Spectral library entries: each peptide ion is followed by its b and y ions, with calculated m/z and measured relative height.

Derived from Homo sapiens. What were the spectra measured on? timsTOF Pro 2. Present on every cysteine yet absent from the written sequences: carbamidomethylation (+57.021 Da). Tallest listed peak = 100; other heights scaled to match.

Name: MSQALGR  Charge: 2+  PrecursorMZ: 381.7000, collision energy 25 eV
[
232.140   6 [y2]
345.224   15 [y3]
347.138   11 [b3]
416.262   41 [y4]
418.175   14 [b4]
544.320   88 [y5]
631.352   100 [y6]
]

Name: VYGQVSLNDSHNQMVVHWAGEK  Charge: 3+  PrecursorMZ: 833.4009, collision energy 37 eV
[
263.139   25 [b2]
276.155   23 [y2]
320.160   24 [b3]
404.214   29 [y4]
413.714   34 [y7^2]
448.219   76 [b4]
463.248   18 [y8^2]
547.287   17 [b5]
590.293   16 [y5]
634.320   16 [b6]
727.352   36 [y6]
747.404   12 [b7]
761.865   33 [y13^2]
819.378   27 [y14^2]
826.421   17 [y7]
861.446   9 [b8]
876.400   21 [y15^2]
925.489   27 [y8]
932.942   26 [y16^2]
976.458   100 [y17^2]
976.473   22 [b9]
1025.992   57 [y18^2]
1047.994   21 [b18^2]
1056.530   16 [y9]
1083.513   14 [b19^2]
1090.021   31 [y19^2]
1112.024   28 [b20^2]
1118.532   63 [y20^2]
1184.588   14 [y10]
1200.063   28 [y21^2]
1200.564   13 [b11]
1298.631   10 [y11]
1637.749   8 [y14]
]

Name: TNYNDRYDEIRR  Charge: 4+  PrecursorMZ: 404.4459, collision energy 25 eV
[
222.656   52 [y3^2]
287.177   70 [y4^2]
444.304   39 [y3]
504.273   65 [y7^2]
561.786   82 [y8^2]
586.236   38 [b9^2]
608.231   24 [b5]
618.808   83 [y9^2]
688.374   82 [y5]
700.339   100 [y10^2]
927.396   19 [b7]
]